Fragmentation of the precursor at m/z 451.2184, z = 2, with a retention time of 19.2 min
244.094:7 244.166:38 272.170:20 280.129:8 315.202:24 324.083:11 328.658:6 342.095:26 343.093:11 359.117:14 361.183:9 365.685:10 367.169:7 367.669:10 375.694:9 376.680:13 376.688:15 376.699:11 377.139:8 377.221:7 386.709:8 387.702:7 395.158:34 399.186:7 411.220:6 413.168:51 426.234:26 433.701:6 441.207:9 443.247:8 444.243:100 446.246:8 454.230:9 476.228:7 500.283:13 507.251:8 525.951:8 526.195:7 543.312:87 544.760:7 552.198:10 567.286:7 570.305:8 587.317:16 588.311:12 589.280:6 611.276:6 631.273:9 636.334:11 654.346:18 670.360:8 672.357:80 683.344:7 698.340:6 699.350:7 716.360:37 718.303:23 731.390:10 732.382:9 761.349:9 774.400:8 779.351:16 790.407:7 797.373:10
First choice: DNEVEAPK - confident, 99%
Calculated monoisotopic mass: 900.4189 Da
Precursor error: +3.7 ppm
Bond coverage: 5 of 7
Observed mass: 900.422 Da
Fragment annotation:
- 244.094: int(NE)
- 244.166: y2
- 315.202: y3
- 342.095: b3-NH3
- 359.117: b3
- 426.234: y4-H2O
- 444.243: y4
- 543.312: y5
- 654.346: y6-H2O
- 672.357: y6

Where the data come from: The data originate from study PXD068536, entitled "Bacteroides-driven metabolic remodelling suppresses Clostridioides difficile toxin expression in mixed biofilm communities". The biological source of the sample is Phocaeicola dorei CL02T00C15. The study asks how Bacteroides species change Clostridioides difficile toxin expression in mixed biofilms. Proteomics compares Phocaeicola (Bacteroides) dorei biofilms grown alone with biofilms co-cultured with C. difficile, three biological replicates each. The sample: strain: CL02T00C15; medium: SAB+ broth. Digestion protease: trypsin. Measurements were performed with timsTOF Pro as the instrument.